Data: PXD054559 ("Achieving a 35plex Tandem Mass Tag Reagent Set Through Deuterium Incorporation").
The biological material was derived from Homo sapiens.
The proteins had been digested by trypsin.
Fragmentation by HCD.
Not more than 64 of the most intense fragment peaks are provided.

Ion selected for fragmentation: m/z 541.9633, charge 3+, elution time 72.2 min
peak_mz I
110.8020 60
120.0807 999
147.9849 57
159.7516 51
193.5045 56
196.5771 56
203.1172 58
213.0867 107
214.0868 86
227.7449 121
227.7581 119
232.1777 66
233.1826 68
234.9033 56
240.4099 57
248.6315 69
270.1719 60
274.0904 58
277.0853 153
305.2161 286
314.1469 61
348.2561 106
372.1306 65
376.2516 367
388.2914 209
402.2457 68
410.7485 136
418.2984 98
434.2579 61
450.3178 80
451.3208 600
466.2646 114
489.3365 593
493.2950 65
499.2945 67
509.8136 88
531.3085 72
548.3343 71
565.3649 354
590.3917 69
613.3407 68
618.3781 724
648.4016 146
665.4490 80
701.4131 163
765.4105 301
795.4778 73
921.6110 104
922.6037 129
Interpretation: [TMTpro]-AIEM[Oxidation]FM[Oxidation]NK[TMTpro], 0.99
Modified residues: a TMTpro tag on the N-terminus, oxidation on M4, oxidation on M6 and a TMTpro tag on K8 | Formula: C59[13C]14H120N12[15N]4O20S2 | Monoisotopic mass: 1622.8657 Da | Precursor mass error: +1.4 ppm | Intensity explained: 63% | Protein: Bystin (BYSL, Q13895) | Position in protein: 132-139 | Residues the ladder does not order: F5-M6
Assigned peaks:
451.32 → y1
565.36 → y2
376.25 → b1
489.34 → b2
618.38 → b3
765.41 → b4
548.33 → y2-NH3
648.40 → y3-CH4SO
701.41 → b4-CH4SO
348.26 → a1
277.09 → int. EM[Oxidation]
120.08 → imm(F)
305.22 → whole tag